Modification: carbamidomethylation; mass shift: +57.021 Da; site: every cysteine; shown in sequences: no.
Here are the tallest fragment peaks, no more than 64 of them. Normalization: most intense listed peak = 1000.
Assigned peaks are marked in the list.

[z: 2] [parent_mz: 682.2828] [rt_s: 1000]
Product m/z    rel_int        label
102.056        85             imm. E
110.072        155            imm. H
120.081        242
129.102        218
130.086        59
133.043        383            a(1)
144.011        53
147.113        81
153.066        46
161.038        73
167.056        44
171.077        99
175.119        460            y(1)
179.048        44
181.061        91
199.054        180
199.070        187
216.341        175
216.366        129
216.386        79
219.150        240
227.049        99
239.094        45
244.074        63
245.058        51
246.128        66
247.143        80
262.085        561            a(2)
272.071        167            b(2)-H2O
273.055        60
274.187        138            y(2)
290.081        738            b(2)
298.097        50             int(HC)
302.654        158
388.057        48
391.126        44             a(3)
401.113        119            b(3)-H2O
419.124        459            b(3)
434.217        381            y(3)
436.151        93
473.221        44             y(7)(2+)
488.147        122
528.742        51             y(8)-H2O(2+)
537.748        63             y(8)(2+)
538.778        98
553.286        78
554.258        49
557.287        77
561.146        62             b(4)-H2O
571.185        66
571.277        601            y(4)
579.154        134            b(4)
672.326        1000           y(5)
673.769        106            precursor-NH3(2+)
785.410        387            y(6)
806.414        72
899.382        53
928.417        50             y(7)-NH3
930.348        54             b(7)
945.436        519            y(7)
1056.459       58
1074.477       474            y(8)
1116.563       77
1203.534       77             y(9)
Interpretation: CEECITHCVR (prob. 99%)
PTMs: only the fixed ones | Chemical formula: C52H86N18O19S3 | Theoretical neutral mass: 1362.5479 Da | Intensity explained: 67% | Bonds covered: 9 of 9 | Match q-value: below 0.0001 | Protein: Expressed conserved protein (EmuJ_000701500, A0A068Y8B9) | Residues: 2796-2805 | Order taken from the database: none

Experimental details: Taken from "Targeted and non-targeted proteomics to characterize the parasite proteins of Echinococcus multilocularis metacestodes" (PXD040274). The sample analysed here came from Echinococcus multilocularis. Sample details: material: metacestode vesicle tissue; method: nanoLC C18, Q Exactive, data-dependent label-free. Proteins were proteolysed with trypsin. The experiment used HCD for fragmentation.